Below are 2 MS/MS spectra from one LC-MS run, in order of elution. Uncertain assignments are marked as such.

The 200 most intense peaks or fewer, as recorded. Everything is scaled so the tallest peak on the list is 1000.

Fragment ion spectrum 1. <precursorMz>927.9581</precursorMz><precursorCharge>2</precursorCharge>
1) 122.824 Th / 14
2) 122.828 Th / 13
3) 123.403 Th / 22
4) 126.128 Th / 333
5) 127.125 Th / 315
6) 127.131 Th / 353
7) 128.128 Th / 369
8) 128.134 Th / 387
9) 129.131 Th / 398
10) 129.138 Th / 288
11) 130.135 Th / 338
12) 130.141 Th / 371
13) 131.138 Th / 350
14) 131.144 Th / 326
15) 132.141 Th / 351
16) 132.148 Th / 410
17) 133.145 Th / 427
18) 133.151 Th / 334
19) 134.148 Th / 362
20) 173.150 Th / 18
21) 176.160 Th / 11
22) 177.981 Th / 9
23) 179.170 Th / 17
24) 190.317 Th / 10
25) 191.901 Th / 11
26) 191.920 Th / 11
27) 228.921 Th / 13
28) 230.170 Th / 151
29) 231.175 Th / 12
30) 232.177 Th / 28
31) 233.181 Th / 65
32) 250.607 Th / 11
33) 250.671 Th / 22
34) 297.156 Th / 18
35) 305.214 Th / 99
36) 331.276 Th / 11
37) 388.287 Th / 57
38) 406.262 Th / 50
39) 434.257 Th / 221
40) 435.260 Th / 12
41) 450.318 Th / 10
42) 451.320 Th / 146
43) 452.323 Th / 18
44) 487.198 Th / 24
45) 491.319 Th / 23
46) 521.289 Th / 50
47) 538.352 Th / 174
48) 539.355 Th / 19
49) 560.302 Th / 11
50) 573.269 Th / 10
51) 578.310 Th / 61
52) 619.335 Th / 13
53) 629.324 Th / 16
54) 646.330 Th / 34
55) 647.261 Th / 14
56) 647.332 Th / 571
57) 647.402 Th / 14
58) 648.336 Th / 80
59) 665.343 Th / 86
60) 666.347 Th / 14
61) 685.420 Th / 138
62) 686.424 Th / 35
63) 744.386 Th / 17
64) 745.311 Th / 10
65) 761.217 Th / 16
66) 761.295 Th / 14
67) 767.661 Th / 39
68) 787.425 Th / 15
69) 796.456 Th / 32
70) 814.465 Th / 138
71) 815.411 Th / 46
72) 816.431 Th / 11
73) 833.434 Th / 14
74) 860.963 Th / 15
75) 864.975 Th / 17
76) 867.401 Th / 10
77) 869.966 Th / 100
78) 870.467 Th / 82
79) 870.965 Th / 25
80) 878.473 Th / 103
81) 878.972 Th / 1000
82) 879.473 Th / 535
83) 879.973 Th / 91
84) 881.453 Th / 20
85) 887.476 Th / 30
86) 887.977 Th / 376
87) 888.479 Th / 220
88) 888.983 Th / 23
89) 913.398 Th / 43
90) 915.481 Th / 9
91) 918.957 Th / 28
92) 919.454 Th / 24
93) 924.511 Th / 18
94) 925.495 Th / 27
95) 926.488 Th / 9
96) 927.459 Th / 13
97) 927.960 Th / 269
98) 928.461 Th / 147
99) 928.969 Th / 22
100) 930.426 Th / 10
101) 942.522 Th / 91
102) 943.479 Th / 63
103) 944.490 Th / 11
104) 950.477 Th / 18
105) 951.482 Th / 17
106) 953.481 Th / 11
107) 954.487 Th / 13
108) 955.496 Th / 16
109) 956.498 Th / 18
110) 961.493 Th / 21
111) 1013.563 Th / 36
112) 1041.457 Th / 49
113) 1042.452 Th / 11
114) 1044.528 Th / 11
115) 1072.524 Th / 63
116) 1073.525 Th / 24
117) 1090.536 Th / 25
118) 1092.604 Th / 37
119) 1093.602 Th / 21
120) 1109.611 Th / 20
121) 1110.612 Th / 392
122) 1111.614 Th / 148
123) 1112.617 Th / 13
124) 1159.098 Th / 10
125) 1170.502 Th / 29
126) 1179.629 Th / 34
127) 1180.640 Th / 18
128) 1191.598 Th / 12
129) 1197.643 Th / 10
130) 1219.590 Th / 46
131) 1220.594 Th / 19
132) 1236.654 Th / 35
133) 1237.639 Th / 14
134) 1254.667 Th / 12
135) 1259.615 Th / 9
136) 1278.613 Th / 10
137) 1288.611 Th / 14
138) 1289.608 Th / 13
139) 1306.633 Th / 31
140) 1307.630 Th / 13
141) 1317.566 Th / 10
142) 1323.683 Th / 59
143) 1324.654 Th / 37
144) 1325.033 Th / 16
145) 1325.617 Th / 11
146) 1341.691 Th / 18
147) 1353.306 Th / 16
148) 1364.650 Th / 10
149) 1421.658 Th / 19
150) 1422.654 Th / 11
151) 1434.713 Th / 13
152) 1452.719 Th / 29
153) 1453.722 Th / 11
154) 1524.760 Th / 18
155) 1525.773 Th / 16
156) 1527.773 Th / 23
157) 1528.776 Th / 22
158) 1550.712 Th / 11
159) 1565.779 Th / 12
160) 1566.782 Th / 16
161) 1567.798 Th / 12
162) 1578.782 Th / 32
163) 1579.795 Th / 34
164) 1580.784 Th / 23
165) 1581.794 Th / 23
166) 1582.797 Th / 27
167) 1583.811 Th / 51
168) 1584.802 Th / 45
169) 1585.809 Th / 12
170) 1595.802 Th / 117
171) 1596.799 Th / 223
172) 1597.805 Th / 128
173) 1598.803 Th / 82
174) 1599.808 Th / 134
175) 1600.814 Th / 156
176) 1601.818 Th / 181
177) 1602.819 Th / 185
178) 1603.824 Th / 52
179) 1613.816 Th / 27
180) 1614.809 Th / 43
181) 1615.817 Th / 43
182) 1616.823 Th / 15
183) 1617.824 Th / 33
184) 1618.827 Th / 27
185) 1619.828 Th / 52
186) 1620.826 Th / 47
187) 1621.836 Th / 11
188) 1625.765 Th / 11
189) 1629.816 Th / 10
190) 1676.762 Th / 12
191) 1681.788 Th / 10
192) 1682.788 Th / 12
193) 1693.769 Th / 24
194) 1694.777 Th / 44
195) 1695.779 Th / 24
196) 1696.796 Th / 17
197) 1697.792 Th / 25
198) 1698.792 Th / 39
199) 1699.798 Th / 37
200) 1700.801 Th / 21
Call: [TMTpro]-ESGS[Phospho]PAQEFSK[TMTpro] [high]
Mods: a TMTpro tag on the N-terminus, phosphorylation on S4 and a TMTpro tag on K11 | Elemental formula: C65[13C]14H126N15[15N]4O29P | From protein: Protein PRRC2B (Prrc2b, Q7TPM1)
What each peak is:
* 878.972 = parent-H3PO4^2
* 647.332 = b4-H3PO4
* 879.473 = parent-H3PO4^2 isotope
* 133.145 = reporter ion
* 132.148 = reporter ion
* 129.131 = reporter ion
* 1110.612 = y7
* 128.134 = reporter ion
* 130.141 = reporter ion
* 128.128 = reporter ion
* 134.148 = reporter ion
* 127.131 = reporter ion
* 132.141 = reporter ion
* 131.138 = reporter ion
* 130.135 = reporter ion
* 133.151 = reporter ion
* 126.128 = reporter ion
* 131.144 = reporter ion
* 127.125 = reporter ion
* 129.138 = reporter ion
* 927.960 = parent^2
* 434.257 = b1
* 538.352 = y2
* 1111.614 = y7 isotope
* 928.461 = parent^2 isotope
* 451.320 = y1
* 685.420 = y3
* 814.465 = y4
* 305.214 = intact tag
* 942.522 = y5
* 879.973 = parent-H3PO4^2 2nd isotope
* 648.336 = b4-H3PO4 isotope
* 943.479 = b7-H3PO4
* 1072.524 = b8-H3PO4
* 578.310 = b3
* 1323.683 = y10-H3PO4
* 521.289 = b2
* 406.262 = a1
* 1041.457 = b7
* 1219.590 = b9-H3PO4
* 913.398 = b6
* 1092.604 = y7-H2O
* 1013.563 = y6
* 1236.654 = y9-H3PO4
* 686.424 = y3 isotope
* 1179.629 = y8-H3PO4
* 796.456 = y4-H2O
* 1306.633 = b10-H3PO4
* 1170.502 = b8
* 918.957 = parent-H2O^2
* 925.495 = y5-NH3
* 919.454 = parent-H2O^2 isotope
* 1073.525 = b8-H3PO4 isotope
* 928.969 = parent^2 2nd isotope
* 1093.602 = y7-H2O isotope
* 1421.658 = y10
* 539.355 = y2 isotope
* 1220.594 = b9-H3PO4 isotope
* 1180.640 = y8-H3PO4 isotope
* 297.156 = int(PAQ)
* 924.511 = y5-H2O
* 452.323 = y1 isotope
* 744.386 = b5-H3PO4
* 1307.630 = b10-H3PO4 isotope
* 1112.617 = y7 2nd isotope
* 435.260 = b1 isotope
* 944.490 = b7-H3PO4 isotope
* 560.302 = b3-H2O
* 1422.654 = y10 isotope
* 1042.452 = b7 isotope
* 745.311 = b4
* 1317.566 = b9
* 573.269 = int(PAQEF)

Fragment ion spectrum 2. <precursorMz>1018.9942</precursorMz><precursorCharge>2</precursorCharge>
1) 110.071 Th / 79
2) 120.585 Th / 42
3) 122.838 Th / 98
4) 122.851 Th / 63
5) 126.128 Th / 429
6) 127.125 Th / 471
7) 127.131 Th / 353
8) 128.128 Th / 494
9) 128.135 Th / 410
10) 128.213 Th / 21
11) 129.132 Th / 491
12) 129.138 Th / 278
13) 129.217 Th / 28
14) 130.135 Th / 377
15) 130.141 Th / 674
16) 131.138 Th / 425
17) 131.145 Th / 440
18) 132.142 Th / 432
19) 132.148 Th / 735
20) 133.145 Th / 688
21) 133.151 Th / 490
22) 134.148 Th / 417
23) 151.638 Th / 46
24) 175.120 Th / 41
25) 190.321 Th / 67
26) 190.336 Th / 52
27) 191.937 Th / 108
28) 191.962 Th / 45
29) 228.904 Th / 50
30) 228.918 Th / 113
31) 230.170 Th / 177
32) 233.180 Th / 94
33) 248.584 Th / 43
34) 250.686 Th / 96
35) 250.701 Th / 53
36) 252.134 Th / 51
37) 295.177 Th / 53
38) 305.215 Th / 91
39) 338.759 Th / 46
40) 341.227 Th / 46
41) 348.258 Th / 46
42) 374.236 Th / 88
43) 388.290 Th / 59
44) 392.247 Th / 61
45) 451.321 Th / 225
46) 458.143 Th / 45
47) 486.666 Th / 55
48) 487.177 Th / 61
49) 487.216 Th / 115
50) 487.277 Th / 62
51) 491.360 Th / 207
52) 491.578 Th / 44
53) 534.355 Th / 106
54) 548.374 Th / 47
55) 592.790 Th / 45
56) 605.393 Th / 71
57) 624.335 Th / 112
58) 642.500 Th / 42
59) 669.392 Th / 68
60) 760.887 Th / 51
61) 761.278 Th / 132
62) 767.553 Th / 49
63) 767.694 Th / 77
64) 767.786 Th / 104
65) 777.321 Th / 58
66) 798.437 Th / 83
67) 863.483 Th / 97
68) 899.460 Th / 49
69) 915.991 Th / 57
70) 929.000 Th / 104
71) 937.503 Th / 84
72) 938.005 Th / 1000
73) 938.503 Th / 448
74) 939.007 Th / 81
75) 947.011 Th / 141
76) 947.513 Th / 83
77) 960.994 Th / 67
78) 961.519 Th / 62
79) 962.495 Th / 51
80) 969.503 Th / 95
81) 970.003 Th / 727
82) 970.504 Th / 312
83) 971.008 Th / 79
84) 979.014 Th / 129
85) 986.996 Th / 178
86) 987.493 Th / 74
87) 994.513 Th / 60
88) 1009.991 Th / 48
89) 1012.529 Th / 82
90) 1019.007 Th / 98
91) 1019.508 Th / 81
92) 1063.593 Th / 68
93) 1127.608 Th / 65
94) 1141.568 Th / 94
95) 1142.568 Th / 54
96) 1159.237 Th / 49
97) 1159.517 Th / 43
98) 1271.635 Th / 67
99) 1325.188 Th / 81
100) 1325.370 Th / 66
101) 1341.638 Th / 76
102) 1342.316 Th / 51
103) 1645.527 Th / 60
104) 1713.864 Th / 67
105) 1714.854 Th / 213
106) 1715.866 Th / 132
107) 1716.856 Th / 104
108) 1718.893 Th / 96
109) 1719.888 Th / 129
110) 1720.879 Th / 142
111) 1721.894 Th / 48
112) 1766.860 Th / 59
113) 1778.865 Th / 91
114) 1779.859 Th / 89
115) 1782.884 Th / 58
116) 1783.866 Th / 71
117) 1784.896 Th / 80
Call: [TMTpro]-SYS[Phospho]STSIEEAM[Oxidation]K[TMTpro] [medium] or [TMTpro]-SYSS[Phospho]TSIEEAM[Oxidation]K[TMTpro] [very low] or [TMTpro]-S[Phospho]YSSTSIEEAM[Oxidation]K[TMTpro] [very low] or [TMTpro]-SYSST[Phospho]SIEEAM[Oxidation]K[TMTpro] [very low]
The site of the modification is ambiguous.
From protein: RalBP1-associated Eps domain-containing protein 2 (Reps2, Q80XA6)
What each peak is (first sequence):
* 132.148 = reporter ion
* 970.003 = parent-H3PO4^2
* 133.145 = reporter ion
* 130.141 = reporter ion
* 128.128 = reporter ion
* 129.132 = reporter ion
* 133.151 = reporter ion
* 127.125 = reporter ion
* 131.145 = reporter ion
* 132.142 = reporter ion
* 126.128 = reporter ion
* 131.138 = reporter ion
* 134.148 = reporter ion
* 128.135 = reporter ion
* 130.135 = reporter ion
* 127.131 = reporter ion
* 970.504 = parent-H3PO4^2 isotope
* 129.138 = reporter ion
* 451.321 = y1
* 986.996 = parent-CH4SO^2
* 624.335 = b3-H3PO4
* 534.355 = y2-CH4SO
* 863.483 = y5-CH4SO
* 1141.568 = b8-H3PO4
* 305.215 = intact tag
* 798.437 = y4
* 1012.529 = b7-H3PO4
* 971.008 = parent-H3PO4^2 2nd isotope
* 987.493 = parent-CH4SO^2 isotope
* 605.393 = y3-CH4SO
* 669.392 = y3
* 1063.593 = y7-CH4SO
* 392.247 = b1
* 1142.568 = b8-H3PO4 isotope
* 1009.991 = parent-H2O^2

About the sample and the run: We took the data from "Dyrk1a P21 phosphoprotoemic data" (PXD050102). The origin of the sample is Mus musculus. Sample conditions: material: whole brain; time: postnatal day 21; extract: phosphopeptide immunoaffinity enrichment. Peptides were generated by digestion with trypsin. Acquisition: HCD on Orbitrap Fusion.